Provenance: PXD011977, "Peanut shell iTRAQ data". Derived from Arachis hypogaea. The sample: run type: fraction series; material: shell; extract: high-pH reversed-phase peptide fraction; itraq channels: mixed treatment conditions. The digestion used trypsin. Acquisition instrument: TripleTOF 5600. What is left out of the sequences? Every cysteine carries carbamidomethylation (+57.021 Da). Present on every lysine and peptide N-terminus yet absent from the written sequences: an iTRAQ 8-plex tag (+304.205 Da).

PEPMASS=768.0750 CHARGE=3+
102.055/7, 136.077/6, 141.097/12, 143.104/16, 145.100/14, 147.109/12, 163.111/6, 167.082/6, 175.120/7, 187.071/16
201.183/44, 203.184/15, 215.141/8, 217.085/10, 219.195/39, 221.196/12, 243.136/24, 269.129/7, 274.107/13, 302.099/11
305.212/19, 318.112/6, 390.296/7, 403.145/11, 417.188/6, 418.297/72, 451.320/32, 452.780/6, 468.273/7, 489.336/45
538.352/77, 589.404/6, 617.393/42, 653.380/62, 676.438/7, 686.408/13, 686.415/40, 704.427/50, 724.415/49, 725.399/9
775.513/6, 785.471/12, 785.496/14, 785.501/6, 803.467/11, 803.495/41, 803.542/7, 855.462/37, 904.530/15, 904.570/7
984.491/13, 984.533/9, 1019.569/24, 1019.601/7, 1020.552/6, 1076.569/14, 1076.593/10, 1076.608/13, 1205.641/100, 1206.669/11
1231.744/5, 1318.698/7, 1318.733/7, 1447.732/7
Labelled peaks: 451.320 (y1), 538.352 (y2), 653.380 (y3), 724.415 (y4), 855.462 (y5), 984.491 (y6), 418.297 (b1), 489.336 (b2), 617.393 (b3), 704.427 (b4), 803.495 (b5), 1019.569 (b7), 1076.593 (b8), 1205.641 (b9), 1318.733 (b10), 686.415 (b4-18), 589.404 (a3), 187.071 (int GE), 215.141 (int EL-28), 217.085 (int TD), 243.136 (int EL), 274.107 (int TDG), 302.099 (int DGE), 318.112 (int MAD), 403.145 (int TDGE), 102.055 (E immonium), 305.212 (tag ion)
Plausible peptides:
1) LAQSVTDGELEMADSK (0.99)
Modified residues: only the fixed ones
Chemical formula: C83[13C]14H164N24[15N]2O35S
Calculated monoisotopic mass: 2301.1984 Da
Matched intensity: 67%
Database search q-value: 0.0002